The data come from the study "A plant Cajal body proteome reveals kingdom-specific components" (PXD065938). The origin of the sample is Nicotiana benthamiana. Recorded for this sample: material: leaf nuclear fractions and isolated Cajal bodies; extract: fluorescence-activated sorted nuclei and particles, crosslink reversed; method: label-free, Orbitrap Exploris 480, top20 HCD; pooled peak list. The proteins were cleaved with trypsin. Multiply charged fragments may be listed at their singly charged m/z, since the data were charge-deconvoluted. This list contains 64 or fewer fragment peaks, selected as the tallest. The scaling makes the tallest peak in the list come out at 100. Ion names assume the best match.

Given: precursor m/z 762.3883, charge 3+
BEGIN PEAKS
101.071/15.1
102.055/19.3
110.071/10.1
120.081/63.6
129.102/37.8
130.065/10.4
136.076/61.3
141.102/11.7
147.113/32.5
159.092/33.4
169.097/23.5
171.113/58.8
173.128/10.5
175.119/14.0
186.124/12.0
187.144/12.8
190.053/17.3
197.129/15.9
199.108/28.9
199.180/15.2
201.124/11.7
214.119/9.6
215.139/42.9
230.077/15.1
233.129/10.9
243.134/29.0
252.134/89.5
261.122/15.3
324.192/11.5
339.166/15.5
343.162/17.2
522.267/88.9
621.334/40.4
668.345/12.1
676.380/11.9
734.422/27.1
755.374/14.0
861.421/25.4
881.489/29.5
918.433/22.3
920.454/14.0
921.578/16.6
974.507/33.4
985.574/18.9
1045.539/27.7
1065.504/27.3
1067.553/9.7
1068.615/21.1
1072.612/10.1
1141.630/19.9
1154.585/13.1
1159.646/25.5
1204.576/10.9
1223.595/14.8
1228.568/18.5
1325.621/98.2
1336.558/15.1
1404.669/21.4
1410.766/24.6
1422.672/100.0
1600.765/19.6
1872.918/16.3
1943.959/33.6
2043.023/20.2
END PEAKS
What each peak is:
175.119,y1 +R
522.267,y4 +PSY
621.334,y5 +V
734.422,y6 +L
881.489,y7 +F
1067.553,y9 +GE
1154.585,y10 +S
1600.765,y14
1872.918,y17 +SGK
1943.959,y18 +A
2043.023,y19 +V
243.134,b2 +Q[Deamidated]L
1404.669,b14
324.192,b3-H2O
102.055,a1
215.139,a2
120.081,F immonium
136.076,Y immonium
Likeliest peptide: Q[Deamidated]LVASGKPDSFSGEFLVPSYR
Reliability: 0.95
Formula: C104H157N25O33; Monoisotopic mass: 2284.1376 Da; Error: +2.4 ppm; Matched intensity: 34%; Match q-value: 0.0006; Neutral mass: 2284.143 Da; Order taken from the database: Q1-L2, S5-K7, P8-F11, G13-E14, P18-Y20